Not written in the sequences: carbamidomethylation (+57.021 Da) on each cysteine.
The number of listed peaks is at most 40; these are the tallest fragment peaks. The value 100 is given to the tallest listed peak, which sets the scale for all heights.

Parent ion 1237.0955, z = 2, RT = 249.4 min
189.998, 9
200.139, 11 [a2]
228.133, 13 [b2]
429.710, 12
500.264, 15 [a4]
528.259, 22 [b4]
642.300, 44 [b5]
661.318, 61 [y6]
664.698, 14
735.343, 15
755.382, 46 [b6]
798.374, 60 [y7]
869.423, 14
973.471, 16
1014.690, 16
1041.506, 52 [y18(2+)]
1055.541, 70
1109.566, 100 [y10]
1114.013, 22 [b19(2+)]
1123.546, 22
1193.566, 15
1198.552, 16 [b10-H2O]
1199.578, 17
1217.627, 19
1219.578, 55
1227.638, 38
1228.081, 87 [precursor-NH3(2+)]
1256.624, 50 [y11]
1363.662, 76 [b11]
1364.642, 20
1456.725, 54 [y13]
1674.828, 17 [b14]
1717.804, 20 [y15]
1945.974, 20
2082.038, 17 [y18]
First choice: NLYHNLCTSLFPTIHGNDEVK via the M+1 peak
ID confidence: very likely, 90%
Mods: only the fixed ones; Bonds covered: 11 of 20; Protein's organism: Homo sapiens

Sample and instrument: Sample origin: Homo sapiens. Experimental condition: material: cell lysate tryptic digest; method: 1D RP UHPLC-MS/MS, 600 min gradient. The protease here was trypsin. Acquired with HCD fragmentation.